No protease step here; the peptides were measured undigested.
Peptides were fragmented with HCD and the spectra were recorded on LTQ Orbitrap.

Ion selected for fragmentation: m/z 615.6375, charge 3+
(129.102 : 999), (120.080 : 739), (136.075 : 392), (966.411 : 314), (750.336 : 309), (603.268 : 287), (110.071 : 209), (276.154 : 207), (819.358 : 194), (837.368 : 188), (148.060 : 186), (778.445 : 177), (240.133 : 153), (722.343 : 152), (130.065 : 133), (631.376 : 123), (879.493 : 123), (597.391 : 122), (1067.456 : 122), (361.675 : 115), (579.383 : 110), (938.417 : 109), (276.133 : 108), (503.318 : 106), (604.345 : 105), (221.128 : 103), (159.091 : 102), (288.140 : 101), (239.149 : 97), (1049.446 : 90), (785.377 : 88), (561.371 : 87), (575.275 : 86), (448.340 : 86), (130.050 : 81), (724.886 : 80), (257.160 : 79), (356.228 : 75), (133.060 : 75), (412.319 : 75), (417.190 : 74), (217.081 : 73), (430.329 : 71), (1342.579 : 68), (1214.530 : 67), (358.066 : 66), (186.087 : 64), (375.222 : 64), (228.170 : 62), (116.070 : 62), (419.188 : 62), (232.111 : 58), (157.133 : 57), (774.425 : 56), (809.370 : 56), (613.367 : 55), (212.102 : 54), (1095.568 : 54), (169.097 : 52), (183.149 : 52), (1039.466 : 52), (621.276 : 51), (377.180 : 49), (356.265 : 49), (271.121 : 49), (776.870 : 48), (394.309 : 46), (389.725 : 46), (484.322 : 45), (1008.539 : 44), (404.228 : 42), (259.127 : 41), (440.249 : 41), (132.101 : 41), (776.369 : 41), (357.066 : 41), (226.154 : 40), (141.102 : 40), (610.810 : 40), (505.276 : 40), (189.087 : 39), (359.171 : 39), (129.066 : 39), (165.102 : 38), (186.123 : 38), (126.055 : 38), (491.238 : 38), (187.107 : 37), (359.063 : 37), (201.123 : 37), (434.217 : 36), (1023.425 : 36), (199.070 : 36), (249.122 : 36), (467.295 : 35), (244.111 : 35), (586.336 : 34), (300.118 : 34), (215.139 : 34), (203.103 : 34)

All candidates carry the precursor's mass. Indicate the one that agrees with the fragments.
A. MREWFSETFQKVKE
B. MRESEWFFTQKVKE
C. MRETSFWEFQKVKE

MREWFSETFQKVKE, choice A. Matched b and y ion counts: 21 for A, 13 for B and 13 for C.

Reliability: 0.99
Annotation: imm(F) 120.080, y1-H2O 130.050, y1 148.060, imm(W) 159.091, int SE-CO 189.087, int SE-H2O 199.070, int SE 217.081, int TF-CO 221.128, int KV 228.170, int TF 249.122, int QK 257.160, y2-NH3 259.127, b2-NH3 271.121, int FQ 276.133, y2 276.154, int QKV 356.228, int KVK 356.265, int TFQ-H2O 359.171, y3 375.222, int TFQ 377.180, y6^2 389.725, int FQK 404.228, b3 417.190, b6^2 419.188, y7^2 440.249, int QKVK 484.322, y4 503.318, int TFQK 505.276, a4 575.275, b4 603.268, y5-H2O 613.367, y5 631.376, a5 722.343, b5 750.336, b12-H2O^2 776.369, b12-NH3^2 776.870, y6 778.445, b12^2 785.377, a6 809.370, b6-H2O 819.358, b6 837.368, y7 879.493, a7 938.417, b7 966.411, y8 1008.539, a8 1039.466, b8-H2O 1049.446, b8 1067.456, y9 1095.568, b9 1214.530, b10 1342.579